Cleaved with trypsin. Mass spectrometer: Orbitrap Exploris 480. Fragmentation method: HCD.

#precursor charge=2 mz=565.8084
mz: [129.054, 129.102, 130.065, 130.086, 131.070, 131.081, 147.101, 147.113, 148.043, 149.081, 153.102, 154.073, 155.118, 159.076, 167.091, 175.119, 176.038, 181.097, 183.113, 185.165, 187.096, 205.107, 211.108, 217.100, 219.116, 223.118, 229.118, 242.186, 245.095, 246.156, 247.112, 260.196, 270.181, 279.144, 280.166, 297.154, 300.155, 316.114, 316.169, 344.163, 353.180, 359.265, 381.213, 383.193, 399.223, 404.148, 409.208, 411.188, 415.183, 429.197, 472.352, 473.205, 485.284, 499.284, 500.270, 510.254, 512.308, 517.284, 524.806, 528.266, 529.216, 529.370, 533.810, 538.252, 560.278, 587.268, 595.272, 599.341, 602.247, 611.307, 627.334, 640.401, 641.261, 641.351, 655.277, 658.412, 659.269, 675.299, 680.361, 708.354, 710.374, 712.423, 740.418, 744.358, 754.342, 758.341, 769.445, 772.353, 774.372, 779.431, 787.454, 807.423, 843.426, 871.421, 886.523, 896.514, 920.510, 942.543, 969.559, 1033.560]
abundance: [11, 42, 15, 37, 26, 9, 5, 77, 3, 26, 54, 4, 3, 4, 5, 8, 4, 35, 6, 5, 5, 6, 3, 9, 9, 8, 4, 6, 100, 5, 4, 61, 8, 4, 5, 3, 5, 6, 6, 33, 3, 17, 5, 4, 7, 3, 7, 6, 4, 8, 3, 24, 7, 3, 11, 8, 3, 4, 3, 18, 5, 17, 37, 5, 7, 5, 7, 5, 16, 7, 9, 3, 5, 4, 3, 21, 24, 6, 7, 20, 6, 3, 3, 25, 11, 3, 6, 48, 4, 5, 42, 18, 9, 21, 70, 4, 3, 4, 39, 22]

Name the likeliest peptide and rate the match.
PM[+15.9949]VEEGLVIK
Match probability: 99%
Could also be: -

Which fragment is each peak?
129.10 is y1-18, 130.09 is y1-17, 147.11 is y1, 181.10 is b2-64, 211.11 is VE-18 internal, 217.10 is a2, 219.12 is M[+15.9949]V-28 internal, 229.12 is VE internal, 242.19 is y2-18, 245.10 is b2, 247.11 is M[+15.9949]V internal, 260.20 is y2, 270.18 is GLV internal, 280.17 is b3-64, 300.16 is EGL internal, 316.11 is EEG internal, 316.17 is a3, 344.16 is b3, 359.27 is y3, 399.22 is EGLV internal, 409.21 is b4-64, 415.18 is VEEG internal, 429.20 is EEGL internal, 472.35 is y4, 473.21 is b4, 485.28 is y9-64^2, 517.28 is y9^2, 529.37 is y5, 533.81 is p-64^2, 538.25 is b5-64, 595.27 is b6-64, 602.25 is b5, 640.40 is y6-18, 641.26 is b6-18, 658.41 is y6, 659.27 is b6, 708.35 is b7-64, 744.36 is a7, 754.34 is b7-18, 769.45 is y7-18, 772.35 is b7, 787.45 is y7, 807.42 is b8-64, 843.43 is a8, 871.42 is b8, 886.52 is y8, 920.51 is b9-64, 969.56 is y9-64, 1033.56 is y9